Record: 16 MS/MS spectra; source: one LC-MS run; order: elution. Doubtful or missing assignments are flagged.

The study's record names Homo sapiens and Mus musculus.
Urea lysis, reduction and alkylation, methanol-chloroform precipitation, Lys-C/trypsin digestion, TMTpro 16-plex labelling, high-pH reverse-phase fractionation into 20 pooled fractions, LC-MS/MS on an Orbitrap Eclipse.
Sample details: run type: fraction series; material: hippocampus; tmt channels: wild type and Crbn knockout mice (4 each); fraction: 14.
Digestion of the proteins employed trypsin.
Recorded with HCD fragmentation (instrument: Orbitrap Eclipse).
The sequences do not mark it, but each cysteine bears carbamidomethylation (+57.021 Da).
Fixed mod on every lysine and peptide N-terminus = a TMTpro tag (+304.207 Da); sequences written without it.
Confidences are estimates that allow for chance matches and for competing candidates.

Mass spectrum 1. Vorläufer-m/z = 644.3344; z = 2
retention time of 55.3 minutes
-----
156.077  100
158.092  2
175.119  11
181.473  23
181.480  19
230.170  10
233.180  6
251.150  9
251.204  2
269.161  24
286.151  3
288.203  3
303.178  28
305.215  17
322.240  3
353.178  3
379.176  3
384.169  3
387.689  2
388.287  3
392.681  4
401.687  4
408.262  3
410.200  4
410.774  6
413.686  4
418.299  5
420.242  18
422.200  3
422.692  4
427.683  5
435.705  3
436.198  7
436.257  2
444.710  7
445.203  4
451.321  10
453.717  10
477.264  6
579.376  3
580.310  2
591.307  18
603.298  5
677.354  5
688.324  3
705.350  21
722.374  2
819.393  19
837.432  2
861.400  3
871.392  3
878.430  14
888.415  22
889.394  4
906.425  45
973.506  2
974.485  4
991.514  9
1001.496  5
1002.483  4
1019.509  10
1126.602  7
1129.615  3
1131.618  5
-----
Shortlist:
1. DGNNNSILH	99%
Cleavages seen: 8 of 8
Ion assignments: y1 at 156.08, y2-H2O at 251.15, y2 at 269.16, tag ion at 305.22, b1 at 420.24, b2 at 477.26, b3 at 591.31, a4 at 677.35, b4-NH3 at 688.32, b4 at 705.35, b5 at 819.39, a6 at 878.43, b6-H2O at 888.42, b6-NH3 at 889.39, b6 at 906.43, a7 at 991.51, b7-H2O at 1001.50, b7-NH3 at 1002.48, b7 at 1019.51

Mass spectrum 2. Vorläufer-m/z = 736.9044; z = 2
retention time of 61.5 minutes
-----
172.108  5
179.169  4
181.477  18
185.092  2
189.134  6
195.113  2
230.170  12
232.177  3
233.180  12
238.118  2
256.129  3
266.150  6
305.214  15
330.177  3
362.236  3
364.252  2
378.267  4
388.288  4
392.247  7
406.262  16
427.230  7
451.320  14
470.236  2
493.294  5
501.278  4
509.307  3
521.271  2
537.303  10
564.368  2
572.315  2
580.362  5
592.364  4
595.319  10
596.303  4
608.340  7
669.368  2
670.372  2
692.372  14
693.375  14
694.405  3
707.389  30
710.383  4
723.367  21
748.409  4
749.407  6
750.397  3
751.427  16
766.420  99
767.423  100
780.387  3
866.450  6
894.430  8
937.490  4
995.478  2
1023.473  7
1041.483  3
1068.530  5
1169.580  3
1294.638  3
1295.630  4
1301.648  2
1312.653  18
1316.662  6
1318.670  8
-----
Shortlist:
1. STVDPPAPSAGR[+14.0157]	90%
Cleavages seen: 8 of 11
Ion assignments: y1-NH3 at 172.11, y1 at 189.13, int. APS-H2O at 238.12, int. APS at 256.13, int. PPA at 266.15, tag ion at 305.21, a1 at 364.25, b1 at 392.25, b2 at 493.29, y5 at 501.28, int. PPAPSA at 521.27, a3 at 564.37, y6 at 572.32, b3 at 592.36, y7 at 669.37, b4 at 707.39, y8-H2O at 748.41, y8 at 766.42

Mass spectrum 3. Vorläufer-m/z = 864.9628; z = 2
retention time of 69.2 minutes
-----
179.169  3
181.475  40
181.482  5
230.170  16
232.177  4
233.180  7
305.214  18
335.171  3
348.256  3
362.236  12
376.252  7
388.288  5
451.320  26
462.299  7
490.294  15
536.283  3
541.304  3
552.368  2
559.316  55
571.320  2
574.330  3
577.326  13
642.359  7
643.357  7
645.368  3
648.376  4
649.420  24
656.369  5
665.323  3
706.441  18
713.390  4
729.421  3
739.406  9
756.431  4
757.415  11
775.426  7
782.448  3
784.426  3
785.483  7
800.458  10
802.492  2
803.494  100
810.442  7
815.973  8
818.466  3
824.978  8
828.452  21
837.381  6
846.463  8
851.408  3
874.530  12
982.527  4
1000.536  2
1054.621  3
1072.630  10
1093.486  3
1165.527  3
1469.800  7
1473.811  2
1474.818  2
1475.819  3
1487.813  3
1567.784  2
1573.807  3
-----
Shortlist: none found

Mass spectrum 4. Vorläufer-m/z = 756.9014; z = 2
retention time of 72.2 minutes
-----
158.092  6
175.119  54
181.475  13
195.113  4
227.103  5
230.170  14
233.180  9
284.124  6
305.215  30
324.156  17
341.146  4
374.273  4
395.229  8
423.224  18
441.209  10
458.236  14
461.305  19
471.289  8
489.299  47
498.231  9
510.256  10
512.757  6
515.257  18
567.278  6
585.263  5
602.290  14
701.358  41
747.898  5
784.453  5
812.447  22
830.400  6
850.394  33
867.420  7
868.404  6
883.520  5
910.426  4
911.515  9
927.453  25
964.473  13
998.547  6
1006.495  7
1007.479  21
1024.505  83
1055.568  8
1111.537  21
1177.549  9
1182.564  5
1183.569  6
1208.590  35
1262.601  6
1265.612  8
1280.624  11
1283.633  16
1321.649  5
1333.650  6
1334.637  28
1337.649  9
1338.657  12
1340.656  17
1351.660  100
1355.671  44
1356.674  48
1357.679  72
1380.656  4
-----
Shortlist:
1. PSPPEVSGPADR	99%
Cleavages seen: 9 of 11
Ion assignments: y1-NH3 at 158.09, y1 at 175.12, int. PP at 195.11, int. PE at 227.10, int. PAD at 284.12, tag ion at 305.22, int. PPE at 324.16, int. GPAD at 341.15, a1 at 374.27, int. PPEV at 423.22, y4-NH3 at 441.21, y4 at 458.24, a2 at 461.31, b2-H2O at 471.29, b2 at 489.30, y5-NH3 at 498.23, int. PPEVS at 510.26, y10 2+ at 512.76, y5 at 515.26, int. PPEVSG at 567.28, y6-NH3 at 585.26, y6 at 602.29, y7 at 701.36, parent-H2O 2+ at 747.90, a5 at 784.45, b5 at 812.45, y8 at 830.40, a6 at 883.52, y9-NH3 at 910.43, b6 at 911.52, y9 at 927.45, b7 at 998.55, y10-H2O at 1006.50, y10-NH3 at 1007.48, y10 at 1024.51, b8 at 1055.57, y11 at 1111.54

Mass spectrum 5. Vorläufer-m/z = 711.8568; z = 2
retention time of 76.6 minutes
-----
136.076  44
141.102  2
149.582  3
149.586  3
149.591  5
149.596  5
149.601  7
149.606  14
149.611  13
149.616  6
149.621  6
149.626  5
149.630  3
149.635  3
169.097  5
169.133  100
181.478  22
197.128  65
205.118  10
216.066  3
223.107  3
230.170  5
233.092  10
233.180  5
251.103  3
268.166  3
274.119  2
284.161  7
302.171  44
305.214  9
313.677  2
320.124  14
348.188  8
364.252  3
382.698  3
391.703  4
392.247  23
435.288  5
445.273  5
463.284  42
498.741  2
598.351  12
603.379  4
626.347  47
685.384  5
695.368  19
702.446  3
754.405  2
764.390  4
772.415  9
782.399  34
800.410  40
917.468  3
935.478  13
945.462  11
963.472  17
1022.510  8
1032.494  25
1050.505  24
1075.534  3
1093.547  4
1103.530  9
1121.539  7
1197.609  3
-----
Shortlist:
1. SAYSSYSAPVS	99%
Cleavages seen: 8 of 10
Ion assignments: imm. Y at 136.08, int. AP-CO at 141.10, int. AP at 169.10, int. PV-CO at 169.13, int. PV at 197.13, y2 at 205.12, int. YS-CO at 223.11, int. YS-H2O at 233.09, int. YS at 251.10, int. APV at 268.17, y3-H2O at 284.16, y3 at 302.17, tag ion at 305.21, a1 at 364.25, b1 at 392.25, a2 at 435.29, b2-H2O at 445.27, b2 at 463.28, a3 at 598.35, b3 at 626.35, b4-H2O at 695.37, a5 at 772.42, b5-H2O at 782.40, b5 at 800.41, a6 at 935.48, b6-H2O at 945.46, b6 at 963.47, a7 at 1022.51, b7-H2O at 1032.49, b7 at 1050.51, a8 at 1093.55, b8-H2O at 1103.53, b8 at 1121.54

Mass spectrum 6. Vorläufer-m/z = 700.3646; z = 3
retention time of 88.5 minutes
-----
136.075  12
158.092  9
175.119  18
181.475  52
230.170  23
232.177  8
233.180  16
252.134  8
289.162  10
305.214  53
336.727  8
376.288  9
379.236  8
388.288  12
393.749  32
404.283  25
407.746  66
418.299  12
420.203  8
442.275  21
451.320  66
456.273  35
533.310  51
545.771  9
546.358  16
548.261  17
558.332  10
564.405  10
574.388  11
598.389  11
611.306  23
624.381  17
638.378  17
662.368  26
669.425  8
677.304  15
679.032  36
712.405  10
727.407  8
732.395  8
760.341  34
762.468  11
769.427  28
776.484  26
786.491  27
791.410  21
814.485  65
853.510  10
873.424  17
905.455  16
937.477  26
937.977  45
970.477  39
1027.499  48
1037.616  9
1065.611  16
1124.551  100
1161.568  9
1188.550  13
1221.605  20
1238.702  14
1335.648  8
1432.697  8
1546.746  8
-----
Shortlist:
1. R[+28.0313]GGPGGPPGPLM[+15.9949]EQMGGR	55%
2. none of these	45%
Ion assignments: y1-NH3 at 158.09, y1 at 175.12, int. GPP at 252.13, y3 at 289.16, tag ion at 305.21, b5 2+ at 379.24, b6 2+ at 407.75, y4 at 420.20, b7 2+ at 456.27, b9 2+ at 533.31, y5 at 548.26, b11 2+ at 638.38, y6 at 677.30, parent-CH4SO 3+ at 679.03, y7-CH4SO at 760.34, a6 at 786.49, b6 at 814.49, y8-CH4SO at 873.42, y9-CH4SO at 970.48, y10-CH4SO at 1027.50, a9 at 1037.62, b9 at 1065.61, y11-CH4SO at 1124.55, y11 at 1188.55, y12-CH4SO at 1221.61, y14-CH4SO at 1335.65, y15-CH4SO at 1432.70, y17-CH4SO at 1546.75

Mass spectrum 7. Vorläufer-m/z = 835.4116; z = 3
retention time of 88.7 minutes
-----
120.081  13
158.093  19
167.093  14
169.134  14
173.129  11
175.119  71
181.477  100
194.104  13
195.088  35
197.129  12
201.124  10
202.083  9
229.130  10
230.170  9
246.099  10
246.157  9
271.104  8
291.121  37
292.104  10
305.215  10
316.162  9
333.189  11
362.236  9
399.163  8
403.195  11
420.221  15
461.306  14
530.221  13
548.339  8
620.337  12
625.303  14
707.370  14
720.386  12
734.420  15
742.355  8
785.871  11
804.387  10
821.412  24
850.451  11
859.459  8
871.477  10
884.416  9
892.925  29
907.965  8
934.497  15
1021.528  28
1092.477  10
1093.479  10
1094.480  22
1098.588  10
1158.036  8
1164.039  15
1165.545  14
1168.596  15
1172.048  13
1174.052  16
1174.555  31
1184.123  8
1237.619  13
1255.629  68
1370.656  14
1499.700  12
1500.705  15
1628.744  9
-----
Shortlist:
1. GVSGDREEN[+0.9840]SFSLNSSISSAR	99%
Cleavages seen: 18 of 20
Ion assignments: imm. F at 120.08, y1-NH3 at 158.09, int. SL-CO at 173.13, y1 at 175.12, int. SL at 201.12, int. NS at 202.08, y2-NH3 at 229.13, y2 at 246.16, tag ion at 305.22, y3-NH3 at 316.16, y3 at 333.19, b1 at 362.24, y4-NH3 at 403.20, y4 at 420.22, b2 at 461.31, int. DREE at 530.22, b3 at 548.34, y6 at 620.34, b9 2+ at 625.30, y7 at 707.37, b5 at 720.39, b11 2+ at 742.36, b12 2+ at 785.87, y8-NH3 at 804.39, y8 at 821.41, b6-NH3 at 859.46, y16-NH3 2+ at 884.42, y16 2+ at 892.93, y9 at 934.50, y10 at 1021.53, y11 at 1168.60, y12-H2O at 1237.62, y12 at 1255.63, y13 at 1370.66, y14 at 1499.70, y14 iso1 at 1500.71, y15 at 1628.74

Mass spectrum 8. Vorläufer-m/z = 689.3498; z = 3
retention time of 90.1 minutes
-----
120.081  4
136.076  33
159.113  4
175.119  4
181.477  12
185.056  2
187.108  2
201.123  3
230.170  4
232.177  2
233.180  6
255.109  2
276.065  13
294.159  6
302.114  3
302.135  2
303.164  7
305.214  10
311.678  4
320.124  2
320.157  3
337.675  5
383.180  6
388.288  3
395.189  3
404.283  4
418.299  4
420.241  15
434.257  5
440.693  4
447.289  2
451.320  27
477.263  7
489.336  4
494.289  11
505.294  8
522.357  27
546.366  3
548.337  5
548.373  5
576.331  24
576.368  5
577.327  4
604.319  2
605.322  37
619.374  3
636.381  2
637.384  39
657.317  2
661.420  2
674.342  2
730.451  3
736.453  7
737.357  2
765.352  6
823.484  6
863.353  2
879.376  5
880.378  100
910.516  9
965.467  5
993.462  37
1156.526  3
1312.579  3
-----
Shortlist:
1. N[+0.9840]GQCDLYSSVDAK	99%
Cleavages seen: 12 of 12
Ion assignments: imm. Y at 136.08, int. SV-CO at 159.11, int. SV at 187.11, int. CD at 276.07, int. SVD at 302.14, tag ion at 305.21, b1 at 420.24, y1 at 451.32, b2 at 477.26, y2 at 522.36, a3 at 577.33, b3 at 605.32, y3-H2O at 619.37, y3 at 637.38, y4 at 736.45, a4 at 737.36, b4 at 765.35, y5 at 823.48, b5-NH3 at 863.35, b5 at 880.38, y6 at 910.52, a6 at 965.47, b6 at 993.46, b7 at 1156.53, b9-H2O at 1312.58

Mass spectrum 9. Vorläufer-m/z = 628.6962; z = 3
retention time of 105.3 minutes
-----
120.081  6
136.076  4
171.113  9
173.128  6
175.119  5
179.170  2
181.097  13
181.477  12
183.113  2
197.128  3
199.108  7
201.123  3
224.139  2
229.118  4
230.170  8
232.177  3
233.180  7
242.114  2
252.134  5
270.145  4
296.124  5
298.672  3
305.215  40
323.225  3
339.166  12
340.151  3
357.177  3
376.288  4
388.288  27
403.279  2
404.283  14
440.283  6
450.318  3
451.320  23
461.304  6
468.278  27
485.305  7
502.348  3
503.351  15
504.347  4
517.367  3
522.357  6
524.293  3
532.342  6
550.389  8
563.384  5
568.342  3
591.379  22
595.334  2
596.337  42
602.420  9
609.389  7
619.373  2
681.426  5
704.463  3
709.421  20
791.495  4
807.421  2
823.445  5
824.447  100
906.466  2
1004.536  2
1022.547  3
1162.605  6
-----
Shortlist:
1. YQLDPTASIS[-18.0106]AK	55%
2. YQLDPTAS[-18.0106]ISAK	30%
3. none of these	15%
Ion assignments, taking the likeliest candidate: imm. Y at 136.08, int. PT-CO at 171.11, int. SI-CO at 173.13, int. PT-H2O at 181.10, int. IS[-18.0106] at 183.11, int. PT at 199.11, int. SI at 201.12, int. LD at 229.12, int. PTA-H2O at 252.13, int. PTA at 270.15, tag ion at 305.22, int. QLD at 357.18, a1 at 440.28, y1 at 451.32, b1 at 468.28, y2-H2O at 504.35, y2 at 522.36, a2 at 568.34, y3 at 591.38, b2 at 596.34, a3 at 681.43, y4 at 704.46, b3 at 709.42, y5 at 791.50, b4-NH3 at 807.42, b4 at 824.45, b6-H2O at 1004.54, b6 at 1022.55, b8-H2O at 1162.61

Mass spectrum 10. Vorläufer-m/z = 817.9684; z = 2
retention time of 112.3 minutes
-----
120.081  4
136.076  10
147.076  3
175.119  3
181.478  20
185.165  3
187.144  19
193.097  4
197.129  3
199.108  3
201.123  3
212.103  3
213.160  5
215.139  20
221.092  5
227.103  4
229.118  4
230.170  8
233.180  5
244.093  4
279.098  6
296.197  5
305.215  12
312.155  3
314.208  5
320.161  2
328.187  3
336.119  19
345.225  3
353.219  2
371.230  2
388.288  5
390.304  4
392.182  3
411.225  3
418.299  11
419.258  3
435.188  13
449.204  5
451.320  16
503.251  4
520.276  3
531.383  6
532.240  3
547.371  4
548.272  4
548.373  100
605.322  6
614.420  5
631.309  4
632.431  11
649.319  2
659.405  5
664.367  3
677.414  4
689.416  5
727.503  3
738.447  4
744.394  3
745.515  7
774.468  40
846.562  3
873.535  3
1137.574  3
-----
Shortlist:
1. IITITGTQDQIQ	90%
Cleavages seen: 8 of 11
Ion assignments: y1 at 147.08, tag ion at 305.22, a1 at 390.30, b1 at 418.30, y4 at 503.25, b2 at 531.38, b3-H2O at 614.42, y5 at 631.31, b3 at 632.43, b4-H2O at 727.50, b4 at 745.52, b5 at 846.56

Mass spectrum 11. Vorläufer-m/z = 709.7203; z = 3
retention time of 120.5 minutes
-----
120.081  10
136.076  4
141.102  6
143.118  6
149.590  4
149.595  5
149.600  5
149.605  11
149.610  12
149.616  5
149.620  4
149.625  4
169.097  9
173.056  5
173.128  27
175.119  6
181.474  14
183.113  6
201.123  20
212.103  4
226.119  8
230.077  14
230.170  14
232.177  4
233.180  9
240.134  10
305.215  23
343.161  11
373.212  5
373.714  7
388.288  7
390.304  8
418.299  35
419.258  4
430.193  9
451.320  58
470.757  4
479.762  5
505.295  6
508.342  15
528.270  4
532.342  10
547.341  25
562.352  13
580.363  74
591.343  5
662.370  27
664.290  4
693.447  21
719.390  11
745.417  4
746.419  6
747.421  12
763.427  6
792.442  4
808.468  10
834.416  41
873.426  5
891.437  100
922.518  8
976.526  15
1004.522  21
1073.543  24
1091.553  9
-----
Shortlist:
1. LEDGDGISLNDIEK as its M+1 isotope	99%
Cleavages seen: 13 of 13
Ion assignments: int. DG at 173.06, int. IS-CO at 173.13, int. IS-H2O at 183.11, int. IS at 201.12, int. ND at 230.08, tag ion at 305.22, int. LND at 343.16, a1 at 390.30, b1 at 418.30, int. SLND at 430.19, y1 at 451.32, b2 at 547.34, y2-H2O at 562.35, y2 at 580.36, b3 at 662.37, y3 at 693.45, b4 at 719.39, y4 at 808.47, b5 at 834.42, b6-H2O at 873.43, b6 at 891.44, y5 at 922.52, a7 at 976.53, b7 at 1004.52, b8-H2O at 1073.54, b8 at 1091.55

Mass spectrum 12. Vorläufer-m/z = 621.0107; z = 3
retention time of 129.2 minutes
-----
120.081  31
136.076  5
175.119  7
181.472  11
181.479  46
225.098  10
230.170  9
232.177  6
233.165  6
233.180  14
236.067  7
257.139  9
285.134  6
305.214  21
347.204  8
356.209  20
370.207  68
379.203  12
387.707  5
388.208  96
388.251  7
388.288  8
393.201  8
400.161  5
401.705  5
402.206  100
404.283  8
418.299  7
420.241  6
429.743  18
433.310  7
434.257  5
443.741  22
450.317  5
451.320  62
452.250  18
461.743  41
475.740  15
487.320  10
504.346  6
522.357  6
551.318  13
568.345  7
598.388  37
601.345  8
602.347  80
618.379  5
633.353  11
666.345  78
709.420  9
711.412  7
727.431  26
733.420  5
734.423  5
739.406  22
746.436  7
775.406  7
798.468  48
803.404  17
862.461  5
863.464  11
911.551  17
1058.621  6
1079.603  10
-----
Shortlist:
1. M[+15.9949]VN[+0.9840]HFIAEFK	99%
Cleavages seen: 9 of 9
Ion assignments: imm. F at 120.08, int. HF-CO at 257.14, int. HF at 285.13, tag ion at 305.21, b4-H2O 2+ at 393.20, int. N[+0.9840]HF at 400.16, b4 2+ at 402.21, y1-H2O at 433.31, y1 at 451.32, b1 at 452.25, b5 2+ at 475.74, b2-CH4SO at 487.32, b2 at 551.32, y2 at 598.39, b3-CH4SO at 602.35, b3 at 666.35, y3-H2O at 709.42, y3 at 727.43, b4-CH4SO at 739.41, a4 at 775.41, y4 at 798.47, b4 at 803.40, y5 at 911.55, y6 at 1058.62

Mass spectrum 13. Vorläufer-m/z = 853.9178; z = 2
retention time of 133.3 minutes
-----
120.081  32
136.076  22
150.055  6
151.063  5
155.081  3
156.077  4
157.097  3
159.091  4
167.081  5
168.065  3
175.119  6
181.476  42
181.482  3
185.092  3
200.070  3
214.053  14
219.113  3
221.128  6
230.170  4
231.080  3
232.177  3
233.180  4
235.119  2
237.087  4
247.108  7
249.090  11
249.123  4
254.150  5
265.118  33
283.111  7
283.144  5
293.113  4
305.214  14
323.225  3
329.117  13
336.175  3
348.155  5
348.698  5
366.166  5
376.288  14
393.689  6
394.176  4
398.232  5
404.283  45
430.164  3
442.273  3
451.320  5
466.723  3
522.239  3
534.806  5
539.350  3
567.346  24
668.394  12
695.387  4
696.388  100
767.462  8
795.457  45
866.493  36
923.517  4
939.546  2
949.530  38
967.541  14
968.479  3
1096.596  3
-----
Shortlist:
1. VYEVATFYTM[+15.9949]Y	99%
Cleavages seen: 8 of 10
Ion assignments: imm. F at 120.08, imm. Y at 136.08, int. TF-CO at 221.13, int. TM[+15.9949]-H2O at 231.08, int. TM[+15.9949] at 249.09, int. TF at 249.12, y2-CH4SO at 265.12, int. YE at 293.11, tag ion at 305.21, y2 at 329.12, y3-CH4SO at 366.17, a1 at 376.29, b1 at 404.28, y3 at 430.16, a2 at 539.35, b2 at 567.35, a3 at 668.39, b3 at 696.39, a4 at 767.46, b4 at 795.46, b5 at 866.49, a6 at 939.55, b6-H2O at 949.53, b6 at 967.54, b7-H2O at 1096.60

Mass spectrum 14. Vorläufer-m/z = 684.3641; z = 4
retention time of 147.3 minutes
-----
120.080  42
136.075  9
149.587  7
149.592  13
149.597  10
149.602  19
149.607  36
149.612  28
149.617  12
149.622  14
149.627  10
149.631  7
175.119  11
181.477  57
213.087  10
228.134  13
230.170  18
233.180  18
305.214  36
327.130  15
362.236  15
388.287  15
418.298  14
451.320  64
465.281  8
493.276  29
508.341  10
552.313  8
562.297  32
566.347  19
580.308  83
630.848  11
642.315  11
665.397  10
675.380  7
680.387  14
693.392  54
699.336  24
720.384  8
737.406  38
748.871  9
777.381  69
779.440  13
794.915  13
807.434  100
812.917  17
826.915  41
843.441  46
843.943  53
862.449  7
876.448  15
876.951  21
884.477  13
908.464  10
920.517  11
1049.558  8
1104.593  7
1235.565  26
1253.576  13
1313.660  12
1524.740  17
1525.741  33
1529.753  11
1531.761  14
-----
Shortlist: unidentified

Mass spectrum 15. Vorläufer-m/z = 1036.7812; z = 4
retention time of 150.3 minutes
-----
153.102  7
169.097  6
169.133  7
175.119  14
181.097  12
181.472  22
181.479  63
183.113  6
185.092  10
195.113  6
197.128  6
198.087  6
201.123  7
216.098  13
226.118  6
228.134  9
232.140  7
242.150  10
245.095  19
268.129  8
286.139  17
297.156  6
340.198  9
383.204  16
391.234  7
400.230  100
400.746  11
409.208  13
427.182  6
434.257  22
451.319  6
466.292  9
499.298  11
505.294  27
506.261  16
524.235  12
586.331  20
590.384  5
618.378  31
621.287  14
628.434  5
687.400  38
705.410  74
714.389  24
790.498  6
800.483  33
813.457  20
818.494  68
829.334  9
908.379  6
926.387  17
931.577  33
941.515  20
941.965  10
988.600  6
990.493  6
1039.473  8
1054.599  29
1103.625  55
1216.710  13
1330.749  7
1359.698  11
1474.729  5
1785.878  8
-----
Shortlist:
1. EALSIIGDINTTTVSTPM[+15.9949]PPPVDDSW[+31.9898]LQVQSVPAGR	75%
2. EALSIIGDINTTTVSTP[+15.9949]MPPPVDDSW[+31.9898]LQVQSVPAGR	10%
3. none of these	15%
Ion assignments, taking the likeliest candidate: int. PA at 169.10, int. PV-CO at 169.13, y1 at 175.12, int. LS-H2O at 183.11, int. PP at 195.11, int. PV at 197.13, int. NT-H2O at 198.09, int. LS at 201.12, int. NT at 216.10, int. PAG at 226.12, int. IN at 228.13, y2 at 232.14, int. LQ at 242.15, int. PM[+15.9949] at 245.10, int. IGD at 286.14, y4-NH3 at 383.20, int. PPPV at 391.23, y4 at 400.23, int. PPVD at 409.21, int. PVDD at 427.18, b1 at 434.26, y5 at 499.30, b2 at 505.29, int. PPPVD at 506.26, int. PPVDD at 524.24, y6 at 586.33, a3 at 590.38, b3 at 618.38, int. PPPVDD at 621.29, b4-H2O at 687.40, b4 at 705.41, y7 at 714.39, a5 at 790.50, b5-H2O at 800.48, y8 at 813.46, b5 at 818.49, b6 at 931.58, y9 at 941.52, y17 2+ at 941.97, b7 at 988.60, y18 2+ at 990.49, y10 at 1054.60, b8 at 1103.63, b9 at 1216.71, b10 at 1330.75, y12 at 1359.70, y13 at 1474.73, y16 at 1785.88

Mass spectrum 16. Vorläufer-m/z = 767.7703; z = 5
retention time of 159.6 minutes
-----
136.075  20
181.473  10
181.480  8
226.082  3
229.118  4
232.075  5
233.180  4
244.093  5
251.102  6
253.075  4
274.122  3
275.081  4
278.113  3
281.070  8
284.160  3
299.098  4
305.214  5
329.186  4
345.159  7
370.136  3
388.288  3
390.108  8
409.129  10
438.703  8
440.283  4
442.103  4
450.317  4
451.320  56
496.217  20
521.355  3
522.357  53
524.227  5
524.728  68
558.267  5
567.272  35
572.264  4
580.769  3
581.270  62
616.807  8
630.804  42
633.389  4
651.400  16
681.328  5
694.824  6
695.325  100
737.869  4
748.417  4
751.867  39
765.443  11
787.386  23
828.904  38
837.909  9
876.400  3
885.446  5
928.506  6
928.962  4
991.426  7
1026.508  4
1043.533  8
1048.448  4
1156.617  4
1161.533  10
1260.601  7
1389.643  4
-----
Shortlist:
1. CHQ[-17.0265]YDGLVELATICALCNDSALDYNEAK	70%
2. none of these	30%
Ion assignments: imm. Y at 136.08, int. NE-H2O at 226.08, int. VE at 229.12, int. CA at 232.08, int. NE at 244.09, int. IC at 274.12, int. CN at 275.08, int. YN at 278.11, tag ion at 305.21, int. ICA at 345.16, int. CND at 390.11, b4 2+ at 438.70, y1 at 451.32, b5 2+ at 496.22, y2 at 522.36, b6 2+ at 524.73, b7-H2O 2+ at 572.26, b7 2+ at 581.27, b8 2+ at 630.80, y3-H2O at 633.39, y3 at 651.40, b9 2+ at 695.33, y4-NH3 at 748.42, b10 2+ at 751.87, y4 at 765.44, b11 2+ at 787.39, b12-H2O 2+ at 828.90, b12 2+ at 837.91, b4 at 876.40, b13-H2O 2+ at 885.45, y5 at 928.51, b5 at 991.43, y6-NH3 at 1026.51, y6 at 1043.53, b6 at 1048.45, y7 at 1156.62, b7 at 1161.53, b8 at 1260.60, b9 at 1389.64